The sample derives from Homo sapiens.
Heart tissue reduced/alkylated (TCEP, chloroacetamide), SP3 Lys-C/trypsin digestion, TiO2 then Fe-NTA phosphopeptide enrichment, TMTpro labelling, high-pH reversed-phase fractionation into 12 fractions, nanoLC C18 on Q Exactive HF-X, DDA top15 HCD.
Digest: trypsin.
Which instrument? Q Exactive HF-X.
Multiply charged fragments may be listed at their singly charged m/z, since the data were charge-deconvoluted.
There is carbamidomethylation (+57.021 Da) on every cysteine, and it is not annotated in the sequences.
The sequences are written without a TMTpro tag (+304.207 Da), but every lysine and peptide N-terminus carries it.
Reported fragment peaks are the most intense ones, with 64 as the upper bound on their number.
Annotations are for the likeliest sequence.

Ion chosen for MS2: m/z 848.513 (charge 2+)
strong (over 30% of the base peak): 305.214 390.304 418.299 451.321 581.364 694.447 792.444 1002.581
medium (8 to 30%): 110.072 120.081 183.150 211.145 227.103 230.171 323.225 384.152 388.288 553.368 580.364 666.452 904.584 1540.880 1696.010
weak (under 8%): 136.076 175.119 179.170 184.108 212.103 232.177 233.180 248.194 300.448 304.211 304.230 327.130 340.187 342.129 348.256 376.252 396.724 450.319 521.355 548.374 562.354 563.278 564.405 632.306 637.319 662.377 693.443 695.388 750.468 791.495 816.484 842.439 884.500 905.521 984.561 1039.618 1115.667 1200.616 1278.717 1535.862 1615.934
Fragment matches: 581.364 b(2); 792.444 y(4); 418.299 b(1); 1002.581 y(6); 694.447 b(3); 451.321 y(1); 305.214 tag ion; 390.304 a(1); 580.364 y(2); 666.452 a(3); 183.150 internal-IP-CO; 211.145 internal-IP; 904.584 b(5); 1696.010 precursor; 553.368 a(2); 905.521 y(5); 1115.667 y(7); 136.076 immonium Y; 1278.717 y(8); 562.354 y(2)-H2O; 695.388 y(3); 984.561 y(6)-H2O; 342.129 internal-PDE; 791.495 b(4); 396.724 y(4) 2+
Candidate sequences:
#1 IYIPLPDEK (confidence 99%)
Theoretical neutral mass: 1695.0104 Da
Intensity explained: 71%
Bonds covered: 8 of 8
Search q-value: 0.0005
Protein: Transitional endoplasmic reticulum ATPase (VCP, P55072)
Species: Homo sapiens
Measured neutral mass: 1695.011 Da
Termini: one end was not made by the enzyme
Stretches of unproven order: none